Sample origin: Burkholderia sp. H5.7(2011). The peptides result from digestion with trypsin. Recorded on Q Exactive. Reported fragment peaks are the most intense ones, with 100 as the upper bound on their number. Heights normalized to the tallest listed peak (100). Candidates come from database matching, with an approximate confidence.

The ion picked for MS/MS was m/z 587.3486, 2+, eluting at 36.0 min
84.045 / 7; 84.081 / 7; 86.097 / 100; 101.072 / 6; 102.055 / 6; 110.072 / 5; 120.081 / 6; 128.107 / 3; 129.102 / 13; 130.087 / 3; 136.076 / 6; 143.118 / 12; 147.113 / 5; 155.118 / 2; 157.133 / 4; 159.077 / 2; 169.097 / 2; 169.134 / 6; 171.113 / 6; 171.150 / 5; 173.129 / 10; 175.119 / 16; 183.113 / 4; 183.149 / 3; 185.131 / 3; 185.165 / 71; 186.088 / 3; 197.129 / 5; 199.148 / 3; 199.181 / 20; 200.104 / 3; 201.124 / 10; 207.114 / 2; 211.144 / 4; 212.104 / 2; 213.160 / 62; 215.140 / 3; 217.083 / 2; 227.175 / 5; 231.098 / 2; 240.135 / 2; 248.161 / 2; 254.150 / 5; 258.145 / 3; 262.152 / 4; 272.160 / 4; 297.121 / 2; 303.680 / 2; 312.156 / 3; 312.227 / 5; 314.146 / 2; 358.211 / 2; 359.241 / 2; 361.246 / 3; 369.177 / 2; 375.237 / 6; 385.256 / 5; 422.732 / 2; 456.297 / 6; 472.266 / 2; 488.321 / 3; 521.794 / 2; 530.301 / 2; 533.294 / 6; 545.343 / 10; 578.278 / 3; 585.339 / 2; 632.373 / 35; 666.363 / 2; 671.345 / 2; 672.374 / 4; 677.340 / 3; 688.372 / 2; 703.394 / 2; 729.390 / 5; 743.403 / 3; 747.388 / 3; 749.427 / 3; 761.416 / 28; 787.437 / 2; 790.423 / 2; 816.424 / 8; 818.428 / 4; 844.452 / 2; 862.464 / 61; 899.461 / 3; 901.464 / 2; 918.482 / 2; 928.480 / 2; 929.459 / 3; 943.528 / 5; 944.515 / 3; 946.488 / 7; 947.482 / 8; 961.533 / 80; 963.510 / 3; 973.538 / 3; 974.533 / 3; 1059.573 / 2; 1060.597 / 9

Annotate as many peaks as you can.
immonium E-H2O at 84.045, immonium L/I at 86.097, immonium E at 102.055, internal VT-CO at 173.129, y1 at 175.119, internal VT-H2O at 183.113, a2 at 185.165, internal IL-CO at 199.181, internal VT at 201.124, b2 at 213.160, internal ES at 217.083, internal IL at 227.175, internal TE at 231.098, internal SGI-H2O at 240.135, internal SGI at 258.145, y2 at 262.152, b3 at 312.227, y3-NH3 at 358.211, y3 at 375.237, y8-H2O++ at 422.732, y9-H2O++ at 472.266, y4 at 488.321, y10-H2O++ at 521.794, y5 at 545.343, y6 at 632.373, y7-H2O at 743.403, y7 at 761.416, y8-H2O at 844.452, y8 at 862.464, y9-H2O at 943.528, y9-NH3 at 944.515, y9 at 961.533, y10 at 1060.597

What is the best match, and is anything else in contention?
IVVTESGILSR
Confidence: 0.99
Likely interfering peptide: GLTVGQQLM(ox)SGSEAPIR, charge 3, m/z 587.31; its peaks: b2 at 171.113, b3 at 272.160, y3 at 385.256, y4 at 456.297, y5 at 585.339, y7 at 729.390, y8 at 816.424